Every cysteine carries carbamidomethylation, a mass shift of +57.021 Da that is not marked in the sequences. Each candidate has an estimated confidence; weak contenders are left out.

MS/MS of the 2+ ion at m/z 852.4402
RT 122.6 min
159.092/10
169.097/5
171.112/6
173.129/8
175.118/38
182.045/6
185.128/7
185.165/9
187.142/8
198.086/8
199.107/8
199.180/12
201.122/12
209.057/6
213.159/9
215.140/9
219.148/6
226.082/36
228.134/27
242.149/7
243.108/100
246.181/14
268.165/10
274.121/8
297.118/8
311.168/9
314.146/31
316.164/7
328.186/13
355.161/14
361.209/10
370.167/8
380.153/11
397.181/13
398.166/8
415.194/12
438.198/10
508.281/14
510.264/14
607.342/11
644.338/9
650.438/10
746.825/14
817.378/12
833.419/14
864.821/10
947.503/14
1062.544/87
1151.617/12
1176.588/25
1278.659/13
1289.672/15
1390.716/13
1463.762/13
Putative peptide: NQATINPE[Methyl]NTVFDVK - 85%
Modified residues: methylation on E8; Elemental formula: C74H118N20O26; Calculated mass: 1702.8526 Da; Error: +7.8 ppm; Share of listed intensity explained: 60%; Cleavages seen: 9 of 14; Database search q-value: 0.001; Measured neutral mass: 1702.866 Da
Assigned peaks: 173.129 [internal-TV-CO]; 187.142 [internal-TI-CO]; 201.122 [internal-TV]; 215.140 [internal-TI]; 226.082 [b2-NH3]; 228.134 [internal-IN]; 243.108 [b2]; 246.181 [y2]; 297.118 [b3-NH3]; 314.146 [b3]; 355.161 [internal-NPE[Methyl]]; 361.209 [y3]; 397.181 [b4-H2O]; 398.166 [b4-NH3]; 415.194 [b4]; 508.281 [y4]; 510.264 [b5-H2O]; 607.342 [y5]; 1062.544 [y9]; 1176.588 [y10]; 1289.672 [y11]; 1390.716 [y12]

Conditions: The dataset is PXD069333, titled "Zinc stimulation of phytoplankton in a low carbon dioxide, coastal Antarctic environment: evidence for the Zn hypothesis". Protease used: trypsin. Tandem mass spectra were obtained on Orbitrap Fusion.